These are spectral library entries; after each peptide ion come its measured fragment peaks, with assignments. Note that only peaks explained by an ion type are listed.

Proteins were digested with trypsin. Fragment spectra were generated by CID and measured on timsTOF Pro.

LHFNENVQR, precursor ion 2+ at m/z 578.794
ion 251.148: 2 <b2>
ion 398.215: 3 <b3>
ion 513.741: 3 <y8-NH3²⁺>
ion 516.287: 2 <y4>
ion 522.248: 10 <y8²⁺>
ion 570.283: 4 <parent-NH3²⁺>
ion 645.324: 5 <y5>
ion 742.332: 1 <y6-NH3>
ion 755.344: 1 <b6>
ion 759.367: 23 <y6>
ion 854.412: 2 <b7>
ion 906.438: 53 <y7>
ion 965.444: 1 <b8-NH3>
ion 1043.495: 22 <y8>
ion 1156.577: 100 <parent>
Probability: 0.99